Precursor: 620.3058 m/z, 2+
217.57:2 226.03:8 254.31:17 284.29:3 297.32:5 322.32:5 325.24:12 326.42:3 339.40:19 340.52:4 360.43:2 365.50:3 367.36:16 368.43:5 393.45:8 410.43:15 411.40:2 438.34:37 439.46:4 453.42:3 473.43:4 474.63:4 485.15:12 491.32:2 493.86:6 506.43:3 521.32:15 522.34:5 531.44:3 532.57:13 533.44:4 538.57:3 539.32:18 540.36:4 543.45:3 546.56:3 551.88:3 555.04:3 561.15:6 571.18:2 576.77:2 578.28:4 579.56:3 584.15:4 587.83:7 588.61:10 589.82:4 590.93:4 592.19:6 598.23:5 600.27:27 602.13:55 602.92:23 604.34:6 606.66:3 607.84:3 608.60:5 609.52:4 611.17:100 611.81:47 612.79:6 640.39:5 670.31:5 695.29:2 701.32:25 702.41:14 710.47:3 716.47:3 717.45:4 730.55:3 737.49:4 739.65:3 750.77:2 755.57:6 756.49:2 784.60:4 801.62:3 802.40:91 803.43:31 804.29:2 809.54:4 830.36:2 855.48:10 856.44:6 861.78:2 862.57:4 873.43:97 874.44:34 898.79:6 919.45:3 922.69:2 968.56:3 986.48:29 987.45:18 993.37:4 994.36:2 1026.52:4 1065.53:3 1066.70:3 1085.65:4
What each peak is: b_3 254.31, y_2 322.32, a_4 339.40, b_4 367.36, b_4 M+1 368.43, b_5 438.34, b_5 M+1 439.46, y_3 485.15, b_6-H2O 521.32, b_6-H2O M+1 522.34, b_6 539.32, b_6 M+1 540.36, y_4 600.27, p-H2O^2 611.17, b_7 640.39, y_5 701.32, y_5 M+1 702.41, b_8-H2O 737.49, y_6 802.40, y_6 M+1 803.43, y_7-H2O 855.48, y_7 873.43, y_7 M+1 874.44, y_8-H2O 968.56, y_8 986.48, y_8 M+1 987.45, b_10 1065.53, y_9 1085.65
Rank 1: GPVIATTDYM[Oxidation]R
Match confidence: 99%
Modifications: oxidation on M10
Monoisotopic mass: 1238.5965 Da
Error: +0.4 ppm
Cleavages seen: 9 of 10
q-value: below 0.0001

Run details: Species listed for the study: Bathymodiolus thermophilus and Bathymodiolus azoricus. Experimental condition: material: gill tissue. Digested with trypsin. Low-resolution MS/MS; allow 0.5 m/z on fragment masses.